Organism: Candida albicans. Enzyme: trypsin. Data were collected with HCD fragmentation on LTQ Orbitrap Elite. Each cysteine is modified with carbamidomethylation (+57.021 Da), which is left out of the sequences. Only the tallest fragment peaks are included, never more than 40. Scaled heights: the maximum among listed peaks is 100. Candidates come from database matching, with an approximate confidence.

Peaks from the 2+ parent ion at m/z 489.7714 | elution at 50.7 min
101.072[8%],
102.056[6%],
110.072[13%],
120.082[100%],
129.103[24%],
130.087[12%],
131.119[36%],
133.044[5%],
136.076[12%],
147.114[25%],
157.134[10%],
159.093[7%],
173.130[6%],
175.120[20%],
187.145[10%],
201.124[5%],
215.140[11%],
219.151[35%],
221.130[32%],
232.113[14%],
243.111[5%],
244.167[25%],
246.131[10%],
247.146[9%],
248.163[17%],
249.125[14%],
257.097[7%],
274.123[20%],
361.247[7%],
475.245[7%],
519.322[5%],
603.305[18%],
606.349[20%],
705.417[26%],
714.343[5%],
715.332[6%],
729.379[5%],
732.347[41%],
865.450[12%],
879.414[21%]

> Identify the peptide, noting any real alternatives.
LCVSSALTK [firm, 99%]

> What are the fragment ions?
129.103 (y1-H2O); 130.087 (y1-NH3); 133.044 (Imm-C(cam)); 147.114 (y1); 246.131 (a2); 248.163 (y2); 274.123 (b2); 361.247 (y3); 519.322 (y5); 606.349 (y6); 705.417 (y7); 865.450 (y8)
Probable co-eluting peptide: VFEQNWR (2+), giving 175.120 (y1); 247.146 (b2); 475.245 (y3); 603.305 (y4); 732.347 (y5); 879.414 (y6)